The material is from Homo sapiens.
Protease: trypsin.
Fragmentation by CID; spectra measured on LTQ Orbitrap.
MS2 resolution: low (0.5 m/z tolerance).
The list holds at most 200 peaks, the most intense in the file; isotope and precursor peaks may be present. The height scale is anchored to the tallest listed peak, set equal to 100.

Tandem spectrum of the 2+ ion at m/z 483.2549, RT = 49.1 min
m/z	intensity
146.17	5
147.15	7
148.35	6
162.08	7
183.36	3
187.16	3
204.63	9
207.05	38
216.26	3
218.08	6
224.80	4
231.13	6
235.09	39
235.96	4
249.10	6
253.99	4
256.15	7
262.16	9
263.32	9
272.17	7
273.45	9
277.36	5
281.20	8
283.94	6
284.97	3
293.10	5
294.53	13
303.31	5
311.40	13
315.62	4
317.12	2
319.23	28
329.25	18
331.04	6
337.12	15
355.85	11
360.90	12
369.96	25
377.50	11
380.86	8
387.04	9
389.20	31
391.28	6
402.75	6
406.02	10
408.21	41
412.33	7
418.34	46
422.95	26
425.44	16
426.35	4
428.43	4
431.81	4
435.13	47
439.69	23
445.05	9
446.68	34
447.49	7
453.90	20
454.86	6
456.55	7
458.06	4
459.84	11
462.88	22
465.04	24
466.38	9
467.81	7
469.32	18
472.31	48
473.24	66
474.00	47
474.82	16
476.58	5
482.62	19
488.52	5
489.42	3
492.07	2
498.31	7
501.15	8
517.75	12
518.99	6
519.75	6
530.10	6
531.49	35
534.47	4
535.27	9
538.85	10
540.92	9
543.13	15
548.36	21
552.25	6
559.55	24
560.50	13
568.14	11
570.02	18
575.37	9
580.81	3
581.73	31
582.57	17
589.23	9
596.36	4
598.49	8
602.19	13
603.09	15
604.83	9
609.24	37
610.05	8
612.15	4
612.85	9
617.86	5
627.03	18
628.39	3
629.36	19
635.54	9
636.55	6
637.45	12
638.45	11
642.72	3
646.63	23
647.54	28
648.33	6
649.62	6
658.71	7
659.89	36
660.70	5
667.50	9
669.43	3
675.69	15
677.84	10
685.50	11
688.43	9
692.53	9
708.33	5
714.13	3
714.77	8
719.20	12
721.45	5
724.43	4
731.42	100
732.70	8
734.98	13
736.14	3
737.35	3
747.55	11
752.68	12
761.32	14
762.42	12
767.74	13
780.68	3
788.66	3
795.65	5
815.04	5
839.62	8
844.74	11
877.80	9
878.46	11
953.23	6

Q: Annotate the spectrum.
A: 147.15: y1; 207.05: a2; 235.09: b2; 319.23: y3; 418.34: y4; 435.13: b4; 531.49: y5; 548.36: b5; 629.36: b6-H2O; 647.54: b6; 731.42: y7; 878.46: y8

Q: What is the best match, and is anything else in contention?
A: SFEALVDGK, probability 0.99

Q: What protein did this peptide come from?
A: von Willebrand factor A domain-containing protein 5A (VWA5A, O00534), residues 63 to 71.

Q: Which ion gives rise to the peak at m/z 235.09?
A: Ion: b2. m/z: 235.09. Corresponds to the first 2 residues (SF), charge 1+.